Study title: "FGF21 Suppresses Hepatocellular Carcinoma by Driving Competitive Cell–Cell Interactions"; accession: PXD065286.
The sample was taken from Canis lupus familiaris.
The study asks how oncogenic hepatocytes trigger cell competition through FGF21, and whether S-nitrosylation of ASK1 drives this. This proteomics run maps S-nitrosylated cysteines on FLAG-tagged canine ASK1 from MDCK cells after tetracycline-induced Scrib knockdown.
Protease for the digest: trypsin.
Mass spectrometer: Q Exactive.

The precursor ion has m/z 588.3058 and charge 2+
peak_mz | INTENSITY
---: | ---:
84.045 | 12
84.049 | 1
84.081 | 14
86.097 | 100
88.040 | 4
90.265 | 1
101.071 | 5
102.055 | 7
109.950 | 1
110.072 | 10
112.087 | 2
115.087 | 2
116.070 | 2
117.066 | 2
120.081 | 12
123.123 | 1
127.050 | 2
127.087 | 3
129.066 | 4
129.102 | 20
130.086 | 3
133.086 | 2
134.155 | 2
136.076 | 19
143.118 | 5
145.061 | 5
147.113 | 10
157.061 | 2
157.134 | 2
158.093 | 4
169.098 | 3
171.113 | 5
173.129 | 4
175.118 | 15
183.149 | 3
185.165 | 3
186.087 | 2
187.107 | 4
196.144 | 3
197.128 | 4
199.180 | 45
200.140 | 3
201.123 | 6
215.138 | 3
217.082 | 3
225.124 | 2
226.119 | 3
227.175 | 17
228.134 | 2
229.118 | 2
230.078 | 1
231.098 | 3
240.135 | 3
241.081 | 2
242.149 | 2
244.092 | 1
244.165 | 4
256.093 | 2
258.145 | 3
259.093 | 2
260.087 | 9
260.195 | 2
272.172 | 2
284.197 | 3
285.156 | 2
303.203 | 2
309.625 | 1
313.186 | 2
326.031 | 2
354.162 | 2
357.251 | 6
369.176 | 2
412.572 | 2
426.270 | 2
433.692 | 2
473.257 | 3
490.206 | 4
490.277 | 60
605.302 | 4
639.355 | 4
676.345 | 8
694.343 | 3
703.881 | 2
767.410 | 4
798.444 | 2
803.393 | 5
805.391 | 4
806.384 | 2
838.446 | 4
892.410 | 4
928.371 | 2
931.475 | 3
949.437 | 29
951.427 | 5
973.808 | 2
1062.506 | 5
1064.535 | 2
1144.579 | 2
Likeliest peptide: ILGSEADPAFR [99%]
Elemental formula: C52H82N14O17; Mass error: -1.0 ppm; Explained intensity: 60%; Residues the ladder does not order: P8-F10
Marked peaks: Imm-E-H2O = 84.045, Imm-L/I = 86.097, Imm-D = 88.040, Imm-E = 102.055, Imm-R-NH3 = 112.087, int(GS-CO) = 117.066, Imm-F = 120.081, int(GS-H2O) = 127.050, int(LG-CO) = 143.118, int(GS) = 145.061, y1-NH3 = 158.093, int(PA) = 169.098, int(LG) = 171.113, y1 = 175.118, a2 = 199.180, int(SE) = 217.082, b2 = 227.175, int(LGS-H2O) = 240.135, int(LGS) = 258.145, b3 = 284.197, y4-NH3 = 473.257, y4 = 490.277, y5 = 605.302, y6 = 676.345, y7 = 805.391, y8 = 892.410, y9 = 949.437, y10 = 1062.506